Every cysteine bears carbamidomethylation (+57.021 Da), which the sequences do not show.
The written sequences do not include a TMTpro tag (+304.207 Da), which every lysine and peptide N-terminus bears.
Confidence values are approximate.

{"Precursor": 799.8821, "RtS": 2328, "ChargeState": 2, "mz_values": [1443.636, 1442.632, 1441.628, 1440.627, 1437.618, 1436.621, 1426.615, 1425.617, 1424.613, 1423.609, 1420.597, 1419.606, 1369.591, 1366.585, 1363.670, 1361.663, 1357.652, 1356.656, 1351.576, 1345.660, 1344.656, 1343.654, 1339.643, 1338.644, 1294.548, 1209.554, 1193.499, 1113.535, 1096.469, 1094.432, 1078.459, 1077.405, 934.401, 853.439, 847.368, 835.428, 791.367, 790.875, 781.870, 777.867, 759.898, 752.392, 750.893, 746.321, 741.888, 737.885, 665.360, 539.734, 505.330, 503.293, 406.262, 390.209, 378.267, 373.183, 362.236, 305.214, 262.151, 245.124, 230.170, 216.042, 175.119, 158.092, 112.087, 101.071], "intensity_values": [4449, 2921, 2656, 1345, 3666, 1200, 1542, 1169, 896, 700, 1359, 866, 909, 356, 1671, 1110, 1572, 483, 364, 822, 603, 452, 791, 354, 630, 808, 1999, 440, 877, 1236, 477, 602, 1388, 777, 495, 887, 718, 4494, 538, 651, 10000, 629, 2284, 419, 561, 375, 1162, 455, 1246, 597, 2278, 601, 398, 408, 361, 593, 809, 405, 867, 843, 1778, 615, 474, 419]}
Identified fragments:
y1 +R: 175.119
y2 +S: 262.151
y3 +Q: 390.209
y4 +L: 503.293
y5 +Y[+79.9663]: 746.321
y6 +T: 847.368
y7 +S: 934.401
y8 +C: 1094.432
y9 +V: 1193.499
b1 +T: 406.262
b2 +V: 505.330
b3 +C: 665.360
b4 +S: 752.392
b5 +T: 853.439
b6 +Y[+79.9663]: 1096.469
b7 +L: 1209.554
y1-NH3: 158.092
y2-NH3: 245.124
y3-NH3: 373.183
y8-NH3: 1077.405
b5-H2O: 835.428
b6-H2O: 1078.459
a1: 378.267
p-H3PO4^2: 750.893
p-H2O^2: 790.875
p-NH3^2: 791.367
Imm-Q: 101.071
Imm-R-NH3: 112.087
Imm-Y(ph): 216.042
tag ion: 305.214
Interpretation: TVCSTY[+79.9663]LQSR - 0.99
Modified residues: phosphorylation on Y6
Calculated mass: 1597.7496 Da
Bonds covered: 9 of 9
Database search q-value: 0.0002
Source protein: Homeodomain-interacting protein kinase 3 (HIPK3, Q9H422)
Residues: 354-363
Order not fixed by the main ion series: none

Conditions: The sample was obtained from Homo sapiens. Sample conditions: strain: SU.86.86; material: pancreatic cancer cells. enzyme=trypsin. Spectra from Orbitrap Exploris 480, fragmentation method HCD.